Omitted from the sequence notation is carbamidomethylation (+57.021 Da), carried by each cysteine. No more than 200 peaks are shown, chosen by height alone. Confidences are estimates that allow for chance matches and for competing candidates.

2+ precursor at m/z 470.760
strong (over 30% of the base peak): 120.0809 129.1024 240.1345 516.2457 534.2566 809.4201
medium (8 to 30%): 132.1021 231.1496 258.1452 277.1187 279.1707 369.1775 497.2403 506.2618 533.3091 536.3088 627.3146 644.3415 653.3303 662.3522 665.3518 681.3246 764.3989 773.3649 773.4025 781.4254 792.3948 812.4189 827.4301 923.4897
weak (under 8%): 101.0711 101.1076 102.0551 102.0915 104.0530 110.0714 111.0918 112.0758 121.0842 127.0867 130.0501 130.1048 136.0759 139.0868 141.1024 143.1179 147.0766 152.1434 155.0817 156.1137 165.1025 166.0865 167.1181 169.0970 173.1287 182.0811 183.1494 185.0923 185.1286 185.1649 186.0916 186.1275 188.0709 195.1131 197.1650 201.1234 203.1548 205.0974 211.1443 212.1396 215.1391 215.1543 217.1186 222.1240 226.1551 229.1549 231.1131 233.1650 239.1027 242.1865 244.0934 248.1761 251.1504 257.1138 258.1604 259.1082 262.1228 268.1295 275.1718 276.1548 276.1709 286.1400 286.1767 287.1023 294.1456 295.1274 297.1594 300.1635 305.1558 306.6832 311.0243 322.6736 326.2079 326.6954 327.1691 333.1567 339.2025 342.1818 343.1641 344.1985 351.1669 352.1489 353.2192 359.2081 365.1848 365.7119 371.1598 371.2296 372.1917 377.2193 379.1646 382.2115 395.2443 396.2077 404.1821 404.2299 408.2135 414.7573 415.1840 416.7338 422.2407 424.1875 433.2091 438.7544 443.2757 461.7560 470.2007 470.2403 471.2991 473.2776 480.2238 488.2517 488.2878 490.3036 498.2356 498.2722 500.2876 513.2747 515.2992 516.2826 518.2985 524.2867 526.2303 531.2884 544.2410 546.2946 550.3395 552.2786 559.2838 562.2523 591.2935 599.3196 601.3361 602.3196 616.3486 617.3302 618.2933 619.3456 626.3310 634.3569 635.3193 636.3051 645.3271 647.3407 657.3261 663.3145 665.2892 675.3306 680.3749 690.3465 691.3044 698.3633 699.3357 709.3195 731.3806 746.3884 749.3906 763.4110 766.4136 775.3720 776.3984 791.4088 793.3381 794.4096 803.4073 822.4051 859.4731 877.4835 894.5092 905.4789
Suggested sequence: KFEKEFL, almost certain, 99%
Elemental formula: C46H69N9O12
Protein's organism: Caenorhabditis elegans
Precursor neutral mass: 939.505 Da
Peptide ends: one end was not made by the enzyme
Order not shown by the fragments: none
Fragment ions: y_1 = 132.1021, y_2 = 279.1707, y_3 = 408.2135, y_4 = 536.3088, y_5 = 665.3518, y_6 = 812.4189, b_2 = 276.1709, b_4 = 533.3091, b_5 = 662.3522, b_6 = 809.4201, y_4-18 = 518.2985, y_5-18 = 647.3407, y_6-18 = 794.4096, b_2-18 = 258.1604, b_4-18 = 515.2992, b_4-17 = 516.2826, b_5-18 = 644.3415, b_5-17 = 645.3271, b_5-18^2 = 322.6736, b_6-18 = 791.4088, b_6-17 = 792.3948, b_6-18^2 = 396.2077, a_1 = 101.1076, a_2 = 248.1761, a_3 = 377.2193, a_5 = 634.3569, a_6 = 781.4254, p-18^2 = 461.7560, internal-FEKE = 534.2566, imm. E = 102.0551, imm. F = 120.0809, imm. F 13C = 121.0842

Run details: Organism of origin: Caenorhabditis elegans. Proteolytic enzyme: chymotrypsin.